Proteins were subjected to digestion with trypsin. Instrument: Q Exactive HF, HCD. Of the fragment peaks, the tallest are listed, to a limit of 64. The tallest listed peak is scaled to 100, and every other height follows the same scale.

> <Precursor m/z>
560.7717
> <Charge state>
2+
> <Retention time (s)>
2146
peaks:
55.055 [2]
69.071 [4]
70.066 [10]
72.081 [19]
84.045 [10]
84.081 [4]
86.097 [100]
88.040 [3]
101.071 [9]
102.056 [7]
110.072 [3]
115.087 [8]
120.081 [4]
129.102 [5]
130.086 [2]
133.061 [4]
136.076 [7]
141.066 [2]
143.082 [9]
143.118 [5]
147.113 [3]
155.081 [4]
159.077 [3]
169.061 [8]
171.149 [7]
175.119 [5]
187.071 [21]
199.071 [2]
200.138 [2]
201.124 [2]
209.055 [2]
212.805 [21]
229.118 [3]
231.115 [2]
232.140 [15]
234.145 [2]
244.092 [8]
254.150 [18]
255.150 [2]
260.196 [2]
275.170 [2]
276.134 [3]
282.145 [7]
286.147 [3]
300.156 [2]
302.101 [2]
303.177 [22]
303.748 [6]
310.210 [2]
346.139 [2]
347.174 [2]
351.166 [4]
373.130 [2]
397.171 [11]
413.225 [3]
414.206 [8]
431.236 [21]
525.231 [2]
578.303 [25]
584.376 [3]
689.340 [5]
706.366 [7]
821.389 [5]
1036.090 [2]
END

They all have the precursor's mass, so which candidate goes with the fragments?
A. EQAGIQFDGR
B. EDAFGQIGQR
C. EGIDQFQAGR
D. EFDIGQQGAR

C: EGIDQFQAGR. For the b and y ions, the match counts are 2 for A, 2 for B, 9 for C and 3 for D.

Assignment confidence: 0.99
Explained peaks: 84.05 = imm. E-H2O, 86.10 = imm. L/I, 88.04 = imm. D, 101.07 = imm. Q, 102.06 = a1, 120.08 = imm. F, 159.08 = a2, 169.06 = b2-H2O, 175.12 = y1, 187.07 = b2, 201.12 = int. ID-CO, 229.12 = int. ID, 232.14 = y2, 244.09 = int. DQ, 276.13 = int. QF, 282.15 = b3-H2O, 286.15 = y3-NH3, 300.16 = b3, 303.18 = y3, 397.17 = b4-H2O, 413.23 = y4-H2O, 414.21 = y4-NH3, 431.24 = y4, 525.23 = b5-H2O, 578.30 = y5, 689.34 = y6-NH3, 706.37 = y6, 821.39 = y7